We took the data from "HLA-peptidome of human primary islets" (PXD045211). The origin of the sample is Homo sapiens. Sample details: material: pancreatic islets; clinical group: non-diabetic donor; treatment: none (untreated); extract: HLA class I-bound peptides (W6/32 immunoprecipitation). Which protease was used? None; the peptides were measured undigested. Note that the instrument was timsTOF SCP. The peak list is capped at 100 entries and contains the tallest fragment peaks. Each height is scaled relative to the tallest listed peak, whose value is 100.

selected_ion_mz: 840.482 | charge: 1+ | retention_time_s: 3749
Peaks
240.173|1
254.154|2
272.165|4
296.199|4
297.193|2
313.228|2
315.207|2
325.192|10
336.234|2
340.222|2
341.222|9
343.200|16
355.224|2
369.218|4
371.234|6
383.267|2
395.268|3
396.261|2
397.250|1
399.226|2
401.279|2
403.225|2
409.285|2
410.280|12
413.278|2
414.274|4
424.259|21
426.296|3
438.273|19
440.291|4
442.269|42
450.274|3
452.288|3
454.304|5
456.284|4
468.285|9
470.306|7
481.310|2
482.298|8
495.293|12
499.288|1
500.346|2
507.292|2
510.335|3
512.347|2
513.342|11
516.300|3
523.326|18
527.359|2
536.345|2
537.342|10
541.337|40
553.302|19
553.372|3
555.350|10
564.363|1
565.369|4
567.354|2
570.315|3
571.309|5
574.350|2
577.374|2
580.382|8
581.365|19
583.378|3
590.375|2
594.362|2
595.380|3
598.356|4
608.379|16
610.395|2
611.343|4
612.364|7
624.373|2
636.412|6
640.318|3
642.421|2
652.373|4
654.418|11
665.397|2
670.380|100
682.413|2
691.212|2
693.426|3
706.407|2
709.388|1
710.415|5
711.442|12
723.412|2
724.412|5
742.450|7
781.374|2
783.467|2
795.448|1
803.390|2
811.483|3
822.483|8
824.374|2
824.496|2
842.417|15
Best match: GLPGLGLDV (confidence 0.99)
Modifications: none
Intensity explained: 35%
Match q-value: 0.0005
Organism: Homo sapiens
Neutral mass: 839.475 Da
Residues whose order the peaks leave open: P3-G4
Fragment ions: {"240.173": "a3", "297.193": "a4", "325.192": "b4", "341.222": "internal GLGL", "399.226": "internal LGLD", "403.225": "y4", "410.280": "a5", "438.273": "b5", "495.293": "b6", "516.300": "y5", "553.302": "internal PGLGLD", "580.382": "a7", "590.375": "b7-H2O", "608.379": "b7", "652.373": "y7-H2O", "670.380": "y7", "723.412": "b8", "783.467": "y8", "822.483": "p-H2O"}